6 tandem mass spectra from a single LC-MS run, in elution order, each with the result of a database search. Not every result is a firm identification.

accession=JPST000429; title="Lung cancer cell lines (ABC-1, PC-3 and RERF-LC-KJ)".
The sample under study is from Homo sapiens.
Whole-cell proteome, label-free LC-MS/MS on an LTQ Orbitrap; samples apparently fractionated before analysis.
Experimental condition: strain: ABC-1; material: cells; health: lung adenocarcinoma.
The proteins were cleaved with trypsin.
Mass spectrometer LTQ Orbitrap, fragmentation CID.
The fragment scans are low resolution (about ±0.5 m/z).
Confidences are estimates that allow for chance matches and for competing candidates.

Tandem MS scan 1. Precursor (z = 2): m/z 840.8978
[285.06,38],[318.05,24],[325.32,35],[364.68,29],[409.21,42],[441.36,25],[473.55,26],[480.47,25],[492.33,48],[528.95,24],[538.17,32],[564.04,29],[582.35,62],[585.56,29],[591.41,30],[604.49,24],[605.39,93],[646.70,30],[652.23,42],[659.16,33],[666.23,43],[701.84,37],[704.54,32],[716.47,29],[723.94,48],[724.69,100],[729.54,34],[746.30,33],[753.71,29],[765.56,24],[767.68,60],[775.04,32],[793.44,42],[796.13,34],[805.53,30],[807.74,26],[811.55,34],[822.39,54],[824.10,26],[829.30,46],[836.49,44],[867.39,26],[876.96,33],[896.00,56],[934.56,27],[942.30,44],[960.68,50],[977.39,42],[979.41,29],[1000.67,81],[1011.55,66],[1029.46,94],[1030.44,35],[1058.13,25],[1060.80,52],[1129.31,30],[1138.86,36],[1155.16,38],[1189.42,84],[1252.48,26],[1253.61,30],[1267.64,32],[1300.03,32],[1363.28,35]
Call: AYC[+71.0371]ENPDIVLC[+71.0371]GNK
Match probability: 0.90
Alternative assignments: none found
Fragment annotation: 318.05 [y3], 409.21 [b3], 492.33 [y4], 538.17 [b4], 605.39 [y5], 652.23 [b5], 704.54 [y6], 723.94 [y12^2+], 805.53 [y13^2+], 977.39 [b8], 1029.46 [y9], 1030.44 [y9 iso1], 1189.42 [b10]

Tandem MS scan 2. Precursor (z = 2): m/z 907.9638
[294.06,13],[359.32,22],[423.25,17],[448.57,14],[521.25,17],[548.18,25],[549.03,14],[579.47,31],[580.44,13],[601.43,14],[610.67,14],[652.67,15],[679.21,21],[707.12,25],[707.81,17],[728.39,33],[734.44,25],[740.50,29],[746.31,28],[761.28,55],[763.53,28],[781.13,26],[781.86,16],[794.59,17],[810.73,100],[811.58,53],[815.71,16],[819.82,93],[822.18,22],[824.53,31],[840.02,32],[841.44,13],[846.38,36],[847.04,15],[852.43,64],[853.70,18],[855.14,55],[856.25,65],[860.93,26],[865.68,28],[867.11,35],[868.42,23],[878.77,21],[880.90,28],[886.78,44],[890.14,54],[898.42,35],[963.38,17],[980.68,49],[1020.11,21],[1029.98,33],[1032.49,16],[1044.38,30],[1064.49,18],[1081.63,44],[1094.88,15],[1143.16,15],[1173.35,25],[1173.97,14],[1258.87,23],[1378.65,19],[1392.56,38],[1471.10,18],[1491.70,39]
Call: GIHSAIDASQTPDVVFAS
Match probability: 0.80
Alternative assignments: none found
Fragment annotation: 423.25 [y4], 579.47 [b6], 580.44 [b6 iso1], 734.44 [y7], 852.43 [b9], 963.38 [y9], 980.68 [b10], 1032.49 [y10-18], 1064.49 [b11-17], 1081.63 [b11], 1392.56 [b14], 1491.70 [b15]

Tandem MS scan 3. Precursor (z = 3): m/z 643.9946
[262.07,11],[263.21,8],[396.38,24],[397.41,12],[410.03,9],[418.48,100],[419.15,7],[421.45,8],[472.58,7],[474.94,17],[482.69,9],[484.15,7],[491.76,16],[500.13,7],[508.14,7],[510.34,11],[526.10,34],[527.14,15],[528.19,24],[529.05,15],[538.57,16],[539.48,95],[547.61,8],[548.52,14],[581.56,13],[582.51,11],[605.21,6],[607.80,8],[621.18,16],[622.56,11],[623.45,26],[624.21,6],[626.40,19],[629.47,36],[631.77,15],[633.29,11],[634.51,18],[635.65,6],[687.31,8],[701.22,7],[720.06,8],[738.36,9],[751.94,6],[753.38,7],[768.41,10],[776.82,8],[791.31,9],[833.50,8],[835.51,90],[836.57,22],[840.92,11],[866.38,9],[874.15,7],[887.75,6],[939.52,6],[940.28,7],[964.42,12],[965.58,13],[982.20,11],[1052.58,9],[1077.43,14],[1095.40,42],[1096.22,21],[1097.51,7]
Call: unidentified

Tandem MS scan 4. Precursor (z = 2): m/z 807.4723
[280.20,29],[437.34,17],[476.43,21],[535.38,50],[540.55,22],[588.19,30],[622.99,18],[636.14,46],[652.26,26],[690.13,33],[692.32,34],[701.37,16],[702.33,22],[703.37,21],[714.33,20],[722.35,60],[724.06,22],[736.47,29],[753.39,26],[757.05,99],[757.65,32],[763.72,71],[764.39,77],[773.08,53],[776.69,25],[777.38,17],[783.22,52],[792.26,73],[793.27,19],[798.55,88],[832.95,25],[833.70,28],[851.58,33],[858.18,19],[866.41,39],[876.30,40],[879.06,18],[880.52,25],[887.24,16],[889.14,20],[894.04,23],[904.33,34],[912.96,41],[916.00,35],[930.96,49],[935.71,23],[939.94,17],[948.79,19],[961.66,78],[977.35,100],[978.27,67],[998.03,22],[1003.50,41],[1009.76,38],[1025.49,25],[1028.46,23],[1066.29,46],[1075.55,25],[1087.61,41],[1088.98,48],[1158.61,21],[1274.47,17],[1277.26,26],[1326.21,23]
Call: NAAVALLQPFLEVTK
Match probability: 0.45
Alternative assignments: none found
Fragment annotation: 476.43 [y4], 540.55 [b6], 736.47 [y6], 798.55 [parent-18^2+], 833.70 [y7], 961.66 [y8], 1025.49 [b10]

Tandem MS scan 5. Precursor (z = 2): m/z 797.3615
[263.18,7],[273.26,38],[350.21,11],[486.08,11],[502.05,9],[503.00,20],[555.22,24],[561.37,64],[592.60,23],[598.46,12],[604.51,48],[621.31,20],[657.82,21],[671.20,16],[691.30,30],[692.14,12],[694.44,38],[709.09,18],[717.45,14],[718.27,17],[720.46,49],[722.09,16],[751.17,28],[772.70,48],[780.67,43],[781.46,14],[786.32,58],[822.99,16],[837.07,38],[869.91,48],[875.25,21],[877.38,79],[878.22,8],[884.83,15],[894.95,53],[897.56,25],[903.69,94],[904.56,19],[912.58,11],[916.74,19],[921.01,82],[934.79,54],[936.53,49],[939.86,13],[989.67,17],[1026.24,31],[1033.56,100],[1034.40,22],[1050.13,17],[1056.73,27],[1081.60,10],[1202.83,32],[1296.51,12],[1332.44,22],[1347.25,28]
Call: MDIPFLGEMPAEPM[Oxidation]
Match probability: 0.65
Alternative assignments: MDIPFLGEM[Oxidation]PAEPM, 0.30
Fragment annotation under the best match: 263.18 [y2], 604.51 [b5], 691.30 [y6], 692.14 [y6 iso1], 717.45 [b6], 877.38 [y8], 878.22 [y8 iso1], 903.69 [b8], 904.56 [b8 iso1], 1202.83 [b11]

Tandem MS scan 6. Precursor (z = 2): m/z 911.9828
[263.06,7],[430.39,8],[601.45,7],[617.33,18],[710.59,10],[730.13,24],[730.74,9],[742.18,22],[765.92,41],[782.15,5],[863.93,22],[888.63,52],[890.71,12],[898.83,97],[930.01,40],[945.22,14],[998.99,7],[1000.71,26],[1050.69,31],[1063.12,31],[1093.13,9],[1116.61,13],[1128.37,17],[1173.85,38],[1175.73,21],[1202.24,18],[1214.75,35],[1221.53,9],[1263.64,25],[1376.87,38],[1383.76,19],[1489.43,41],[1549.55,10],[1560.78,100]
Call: YC[+71.0371]IGLNETQLGIIAPF
Match probability: 0.90
Alternative assignments: none found
Fragment annotation: 263.06 [y2], 617.33 [y6], 730.13 [y7], 1093.13 [b9], 1202.24 [y11], 1263.64 [b11], 1489.43 [b13], 1560.78 [b14]